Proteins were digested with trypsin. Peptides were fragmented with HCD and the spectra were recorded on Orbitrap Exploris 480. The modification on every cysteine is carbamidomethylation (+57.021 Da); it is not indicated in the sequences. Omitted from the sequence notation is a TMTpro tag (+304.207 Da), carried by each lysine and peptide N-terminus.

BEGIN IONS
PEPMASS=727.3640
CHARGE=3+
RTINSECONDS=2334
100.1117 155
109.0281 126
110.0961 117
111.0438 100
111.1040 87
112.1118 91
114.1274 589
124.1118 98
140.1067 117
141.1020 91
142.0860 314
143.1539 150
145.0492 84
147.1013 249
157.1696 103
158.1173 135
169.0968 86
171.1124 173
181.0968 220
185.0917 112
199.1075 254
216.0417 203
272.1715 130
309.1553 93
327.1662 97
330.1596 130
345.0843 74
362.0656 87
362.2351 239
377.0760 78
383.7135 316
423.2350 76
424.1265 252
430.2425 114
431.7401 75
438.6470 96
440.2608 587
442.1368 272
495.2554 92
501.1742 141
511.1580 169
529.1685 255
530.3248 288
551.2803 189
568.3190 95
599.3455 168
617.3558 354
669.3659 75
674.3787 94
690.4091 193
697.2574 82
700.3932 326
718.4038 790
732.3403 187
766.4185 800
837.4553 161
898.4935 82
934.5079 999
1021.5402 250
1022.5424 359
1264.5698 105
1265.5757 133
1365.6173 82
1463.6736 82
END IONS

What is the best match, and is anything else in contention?
GPASTPTY[Phospho]SPAPTQPAPR
Probability correct: 95%

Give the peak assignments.
141.1020  int PA-CO
169.0968  int PA
171.1124  int TP-CO
181.0968  int TP-H2O
185.0917  int SP
199.1075  int TP
216.0417  imm Y(ph)
272.1715  y2
309.1553  int PTQ-H2O
327.1662  int PTQ
345.0843  int TY[Phospho]
362.2351  b1
383.7135  y7^2
423.2350  y4-NH3
424.1265  int PTY[Phospho]-H2O
440.2608  y4
442.1368  int PTY[Phospho]
495.2554  int PAPTQ
529.1685  int PTY[Phospho]S
530.3248  b3
568.3190  y5
599.3455  b4-H2O
617.3558  b4
669.3659  y6
690.4091  a5
697.2574  int PTY[Phospho]SPA
700.3932  b5-H2O
718.4038  b5
766.4185  y7
837.4553  y8
898.4935  b7-H2O
934.5079  y9
1021.5402  y10
1264.5698  y11
1265.5757  y11 13C
1365.6173  y12

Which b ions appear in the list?
b1, b3, b4 and b5.

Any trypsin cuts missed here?
There are none.

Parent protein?
Coiled-coil and C2 domain-containing protein 1A (CC2D1A, Q6P1N0), residues 200 to 217.

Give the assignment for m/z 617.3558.
That peak, m/z 617.3558, is b4: the first 4 residues (GPAS), charge 1+.